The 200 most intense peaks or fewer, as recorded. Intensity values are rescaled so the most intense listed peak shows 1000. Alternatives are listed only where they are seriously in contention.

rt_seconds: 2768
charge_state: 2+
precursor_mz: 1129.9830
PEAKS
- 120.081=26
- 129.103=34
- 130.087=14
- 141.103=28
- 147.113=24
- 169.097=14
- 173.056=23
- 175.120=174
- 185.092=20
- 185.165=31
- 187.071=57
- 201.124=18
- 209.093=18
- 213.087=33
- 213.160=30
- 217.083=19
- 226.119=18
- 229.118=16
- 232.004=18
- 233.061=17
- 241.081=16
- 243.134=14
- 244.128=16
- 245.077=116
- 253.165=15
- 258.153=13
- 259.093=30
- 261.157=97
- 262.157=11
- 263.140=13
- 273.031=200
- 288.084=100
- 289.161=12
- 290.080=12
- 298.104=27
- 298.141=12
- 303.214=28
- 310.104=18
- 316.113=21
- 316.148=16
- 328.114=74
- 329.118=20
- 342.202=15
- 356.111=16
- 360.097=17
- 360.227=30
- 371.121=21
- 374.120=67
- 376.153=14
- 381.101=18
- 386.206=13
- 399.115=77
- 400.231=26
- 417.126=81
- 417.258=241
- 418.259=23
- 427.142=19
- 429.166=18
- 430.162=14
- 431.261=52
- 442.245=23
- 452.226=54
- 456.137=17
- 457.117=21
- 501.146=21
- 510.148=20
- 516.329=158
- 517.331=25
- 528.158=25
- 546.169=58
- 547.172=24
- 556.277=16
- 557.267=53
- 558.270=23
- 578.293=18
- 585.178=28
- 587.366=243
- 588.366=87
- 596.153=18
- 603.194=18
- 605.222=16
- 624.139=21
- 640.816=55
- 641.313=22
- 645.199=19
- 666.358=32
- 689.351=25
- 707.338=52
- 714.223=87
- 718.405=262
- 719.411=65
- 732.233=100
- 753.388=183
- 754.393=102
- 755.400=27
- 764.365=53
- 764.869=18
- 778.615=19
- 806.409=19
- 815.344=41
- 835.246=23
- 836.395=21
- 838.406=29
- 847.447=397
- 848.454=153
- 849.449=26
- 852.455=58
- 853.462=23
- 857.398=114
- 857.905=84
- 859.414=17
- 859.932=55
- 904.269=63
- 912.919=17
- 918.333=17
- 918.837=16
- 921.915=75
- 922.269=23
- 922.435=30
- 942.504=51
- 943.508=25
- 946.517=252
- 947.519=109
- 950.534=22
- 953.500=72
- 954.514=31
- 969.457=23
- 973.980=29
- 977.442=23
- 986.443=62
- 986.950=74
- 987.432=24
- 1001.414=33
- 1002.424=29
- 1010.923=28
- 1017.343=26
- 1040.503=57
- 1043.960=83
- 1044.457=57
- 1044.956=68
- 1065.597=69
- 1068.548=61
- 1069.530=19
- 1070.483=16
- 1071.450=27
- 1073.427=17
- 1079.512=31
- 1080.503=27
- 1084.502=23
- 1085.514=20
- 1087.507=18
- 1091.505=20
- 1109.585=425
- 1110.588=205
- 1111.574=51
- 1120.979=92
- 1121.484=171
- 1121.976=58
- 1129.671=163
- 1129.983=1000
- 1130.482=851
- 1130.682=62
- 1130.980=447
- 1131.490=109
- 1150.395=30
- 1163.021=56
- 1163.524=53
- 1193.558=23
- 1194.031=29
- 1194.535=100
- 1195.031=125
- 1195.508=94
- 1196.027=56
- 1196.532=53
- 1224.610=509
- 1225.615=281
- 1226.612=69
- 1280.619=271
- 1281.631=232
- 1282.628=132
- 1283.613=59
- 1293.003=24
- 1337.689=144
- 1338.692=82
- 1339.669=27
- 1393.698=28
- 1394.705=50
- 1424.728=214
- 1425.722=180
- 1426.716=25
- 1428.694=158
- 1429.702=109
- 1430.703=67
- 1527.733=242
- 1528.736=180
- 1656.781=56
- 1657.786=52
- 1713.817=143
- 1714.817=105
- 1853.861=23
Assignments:
175.120 → y1
303.214 → y2
417.258 → y3
516.329 → y4
587.366 → y5
718.405 → y6
847.447 → y7
946.517 → y8
1109.585 → y9
1224.610 → y10
1337.689 → y11
1424.728 → y12
1713.817 → y14
857.398 → y14^2
921.915 → y15^2
417.126 → b4
546.169 → b5
835.246 → b7
922.269 → b8
1150.395 → b10
400.231 → y3-NH3
912.919 → y15-H2O^2
399.115 → b4-H2O
528.158 → b5-H2O
904.269 → b8-H2O
1017.343 → b9-H2O
1120.979 → p-H2O^2
1121.484 → p-NH3^2
1129.983 → p^2
187.071 → int. EG
201.124 → int. SI
217.083 → int. DE-CO
229.118 → int. ID
241.081 → int. EE-H2O
245.077 → int. DE
259.093 → int. EE
263.140 → int. YV
290.080 → int. EC[Carbamidomethyl]
298.104 → int. EGE-H2O
316.113 → int. EGE
418.259 → y3+i
517.331 → y4+i
547.172 → b5+i
588.366 → y5+i
719.411 → y6+i
848.454 → y7+i
857.905 → y14^2+i
947.519 → y8+i
1110.588 → y9+i
1121.976 → p-NH3^2+i
1130.482 → p^2+i
1130.980 → p^2+2i
1131.490 → p^2+3i
1225.615 → y10+i
1226.612 → y10+2i
1338.692 → y11+i
1425.722 → y12+i
1426.716 → y12+2i
1714.817 → y14+i
Best hit: DDEGEEC[Carbamidomethyl]SIDYVEMAVNKR (low); alternatively DDEEGEC[Carbamidomethyl]SIDYVEMAVNKR (very low)
The peaks leave doubt about the order of one residue pair.

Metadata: This sample is of Homo sapiens origin. MS2 fragmentation method: HCD.